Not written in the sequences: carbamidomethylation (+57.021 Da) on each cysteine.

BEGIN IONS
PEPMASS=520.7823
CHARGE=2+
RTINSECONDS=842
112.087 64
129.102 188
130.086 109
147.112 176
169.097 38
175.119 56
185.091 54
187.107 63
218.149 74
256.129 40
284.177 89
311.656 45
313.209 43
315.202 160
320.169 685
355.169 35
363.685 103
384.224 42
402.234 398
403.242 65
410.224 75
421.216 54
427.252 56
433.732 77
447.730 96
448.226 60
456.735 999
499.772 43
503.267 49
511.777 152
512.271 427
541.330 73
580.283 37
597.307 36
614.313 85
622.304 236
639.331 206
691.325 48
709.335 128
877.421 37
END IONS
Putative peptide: RRNPDSPAK [very high]
Theoretical neutral mass: 1039.5523 Da
Error: -2.2 ppm
Share of listed intensity explained: 68%
Source protein: Small ribosomal subunit protein uS15m (MRPS15, P82914)
Residues: 239-247
Residues the ladder does not order: P4-D5
What each peak is:
ion	m/z
imm(R-NH3)	112.087
y1-H2O	129.102
y1-NH3	130.086
y1	147.112
internal PA	169.097
internal SP	185.091
y2	218.149
internal SPA	256.129
b5-NH3++	311.656
b2	313.209
y3	315.202
b5++	320.169
b6-NH3++	355.169
b6++	363.685
y4-H2O	384.224
y4	402.234
b3-NH3	410.224
b3	427.252
b8++	447.730
prec-H2O++	511.777
prec-NH3++	512.271
y6	614.313
b5-NH3	622.304
b5	639.331
b6-NH3	709.335
b8-NH3	877.421

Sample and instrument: Taxon: Homo sapiens. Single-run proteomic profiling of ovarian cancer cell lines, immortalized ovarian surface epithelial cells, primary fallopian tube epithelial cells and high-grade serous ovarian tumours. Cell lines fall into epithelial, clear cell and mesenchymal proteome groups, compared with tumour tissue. The sample: material: cell line; strain: TYKNUCP. Cleaved with trypsin. Fragment ions were generated by HCD.